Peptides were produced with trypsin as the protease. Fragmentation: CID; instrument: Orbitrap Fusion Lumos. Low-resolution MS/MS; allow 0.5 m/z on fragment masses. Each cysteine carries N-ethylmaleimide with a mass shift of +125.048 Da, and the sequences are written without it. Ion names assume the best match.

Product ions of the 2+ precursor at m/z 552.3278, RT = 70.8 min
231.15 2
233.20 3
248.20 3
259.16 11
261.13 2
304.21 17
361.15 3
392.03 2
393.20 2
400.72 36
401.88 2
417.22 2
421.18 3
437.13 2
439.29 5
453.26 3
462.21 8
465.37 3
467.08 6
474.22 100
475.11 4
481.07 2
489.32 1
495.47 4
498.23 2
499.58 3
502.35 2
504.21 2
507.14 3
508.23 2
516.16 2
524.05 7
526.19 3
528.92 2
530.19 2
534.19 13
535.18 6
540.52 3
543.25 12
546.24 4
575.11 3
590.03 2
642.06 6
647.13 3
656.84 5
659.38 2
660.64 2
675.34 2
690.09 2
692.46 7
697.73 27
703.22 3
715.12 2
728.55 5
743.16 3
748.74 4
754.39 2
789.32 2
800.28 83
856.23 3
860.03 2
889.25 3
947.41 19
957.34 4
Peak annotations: y3+ +ITK = 361.15 | y4+ +T = 462.21 | y5+ +L = 575.11 | y6+ +Q = 703.22 | y7+ +P = 800.28 | y7++ = 400.72 | y8+ +F = 947.41 | y8++ = 474.22 | b3+ +GVF = 304.21 | b6+ +PQL = 642.06 | b7+ +T = 743.16 | b8+ +I = 856.23 | b9+ +T = 957.34 | parent-H2O++ = 543.25
Possible identities: {"GVFPQLTITK": "firm, 99%"}
Formula: C52H86N12O14 | Mass error: +2.2 ppm | Matched intensity: 62% | Backbone bonds with an ion: 8 of 9 | Residues whose order the peaks leave open: G1-V2